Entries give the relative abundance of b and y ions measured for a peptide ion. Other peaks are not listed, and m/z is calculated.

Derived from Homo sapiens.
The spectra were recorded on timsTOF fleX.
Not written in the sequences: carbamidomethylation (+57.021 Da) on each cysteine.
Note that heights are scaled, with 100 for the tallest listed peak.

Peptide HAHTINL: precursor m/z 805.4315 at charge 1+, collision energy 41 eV
346.162 ... 64 b3, 447.210 ... 100 b4, 560.294 ... 90 b5, 597.336 ... 71 y5, 668.373 ... 31 y6, 674.337 ... 75 b6

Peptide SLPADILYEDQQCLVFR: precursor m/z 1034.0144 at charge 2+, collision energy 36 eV
322.187 ... 100 y2, 421.256 ... 83 y3, 484.240 ... 45 b5, 597.324 ... 42 b6, 694.370 ... 43 y5, 710.408 ... 98 b7, 873.472 ... 63 b8, 1065.515 ... 57 y8, 1194.557 ... 76 y9, 1357.620 ... 26 y10,
1373.658 ... 70 b12, 1646.773 ... 10 b14

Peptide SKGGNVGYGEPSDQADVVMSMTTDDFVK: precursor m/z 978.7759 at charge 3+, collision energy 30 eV
724.351 ... 77 y6, 880.908 ... 81 b18++, 956.439 ... 79 y8, 1043.471 ... 74 y9, 1055.464 ... 100 b21++, 1174.512 ... 67 y10, 1558.713 ... 12 y14

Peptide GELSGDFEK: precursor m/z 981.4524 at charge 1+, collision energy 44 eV
423.224 ... 65 y3, 559.236 ... 33 b6, 595.272 ... 72 y5, 682.304 ... 72 y6, 706.304 ... 45 b7, 795.388 ... 54 y7, 835.347 ... 100 b8

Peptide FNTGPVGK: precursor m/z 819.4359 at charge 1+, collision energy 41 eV
400.255 ... 37 y4, 420.188 ... 73 b4, 457.277 ... 100 y5, 558.325 ... 56 y6, 616.309 ... 62 b6, 673.330 ... 41 b7

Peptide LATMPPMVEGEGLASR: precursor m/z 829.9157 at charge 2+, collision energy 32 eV
286.176 ... 61 b3, 417.217 ... 31 b4, 446.272 ... 73 y4, 514.269 ... 68 b5, 611.322 ... 48 b6, 742.363 ... 52 b7, 818.400 ... 63 y8, 841.431 ... 56 b8, 970.474 ... 43 b9, 1048.509 ... 73 y10,
1145.562 ... 41 y11, 1213.559 ... 61 b12, 1242.615 ... 100 y12, 1373.655 ... 47 y13